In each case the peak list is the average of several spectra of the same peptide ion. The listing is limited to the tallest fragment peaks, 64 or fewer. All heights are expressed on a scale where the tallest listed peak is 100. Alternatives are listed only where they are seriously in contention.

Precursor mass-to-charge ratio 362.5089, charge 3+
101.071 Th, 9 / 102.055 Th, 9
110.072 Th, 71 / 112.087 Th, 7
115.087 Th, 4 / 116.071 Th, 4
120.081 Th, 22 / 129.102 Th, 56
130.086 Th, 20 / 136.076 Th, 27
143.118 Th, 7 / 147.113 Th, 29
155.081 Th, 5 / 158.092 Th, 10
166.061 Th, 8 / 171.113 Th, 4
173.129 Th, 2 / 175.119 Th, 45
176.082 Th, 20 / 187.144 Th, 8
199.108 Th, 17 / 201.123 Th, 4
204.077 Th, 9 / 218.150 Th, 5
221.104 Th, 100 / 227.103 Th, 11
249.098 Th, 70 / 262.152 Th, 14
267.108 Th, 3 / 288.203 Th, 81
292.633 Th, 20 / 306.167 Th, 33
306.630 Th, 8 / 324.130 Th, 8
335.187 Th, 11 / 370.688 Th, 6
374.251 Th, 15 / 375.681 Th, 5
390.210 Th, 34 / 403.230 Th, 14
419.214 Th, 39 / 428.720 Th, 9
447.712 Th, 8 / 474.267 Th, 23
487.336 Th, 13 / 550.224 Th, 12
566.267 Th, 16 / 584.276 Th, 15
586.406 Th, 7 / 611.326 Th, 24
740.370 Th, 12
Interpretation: Q(-17.03)HPEHADLR
Assignment confidence: very high
Modifications: cyclisation to pyroglutamate on Q1 | Theoretical neutral mass: 1084.5050 Da | Species: Escherichia coli
Peak identities:
imm. E	102.055
imm. H	110.072
imm. R-NH3	112.087
y1-NH3	158.092
y1	175.119
int(PE-CO)	199.108
a2	221.104
int(PE)	227.103
b2	249.098
int(EH)	267.108
y2	288.203
y5²⁺	306.167
b5²⁺	306.630
int(HAD)	324.130
y6²⁺	370.688
y3	403.230
y7²⁺	419.214
y4	474.267
int(PEHAD)	550.224
y5	611.326
y6	740.370

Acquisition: The sample originates from Escherichia coli. The technique used to fragment the peptides was HCD.